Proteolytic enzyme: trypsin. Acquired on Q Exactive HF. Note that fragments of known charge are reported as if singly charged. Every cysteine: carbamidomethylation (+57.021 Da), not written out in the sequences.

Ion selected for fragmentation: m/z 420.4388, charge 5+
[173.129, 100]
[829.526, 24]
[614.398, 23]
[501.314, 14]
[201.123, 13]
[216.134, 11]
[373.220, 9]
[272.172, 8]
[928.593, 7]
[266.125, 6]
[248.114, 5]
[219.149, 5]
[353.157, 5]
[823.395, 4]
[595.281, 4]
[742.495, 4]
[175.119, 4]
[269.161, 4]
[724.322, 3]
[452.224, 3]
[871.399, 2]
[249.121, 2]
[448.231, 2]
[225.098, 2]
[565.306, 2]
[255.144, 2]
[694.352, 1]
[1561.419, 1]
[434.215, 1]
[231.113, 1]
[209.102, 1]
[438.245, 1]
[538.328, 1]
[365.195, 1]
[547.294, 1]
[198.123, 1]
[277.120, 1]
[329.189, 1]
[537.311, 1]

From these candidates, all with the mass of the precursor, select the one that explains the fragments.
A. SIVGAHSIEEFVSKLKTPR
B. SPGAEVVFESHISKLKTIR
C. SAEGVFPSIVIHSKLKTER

The answer is A.

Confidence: 99%
Matched peaks:
  175.119 y1
  272.172 y2
  373.220 y3
  501.314 y4
  614.398 y5
  742.495 y6
  829.526 y7
  928.593 y8
  201.123 b2
  565.306 b6
  255.144 y2-NH3
  547.294 b6-H2O
  173.129 a2
  537.311 a6
  198.123 internal SK-H2O
  209.102 internal AH
  216.134 internal SK
  225.098 internal HS
  249.121 internal EF-CO
  266.125 internal GAH
  277.120 internal EF
  353.157 internal GAHS
  365.195 internal VGAH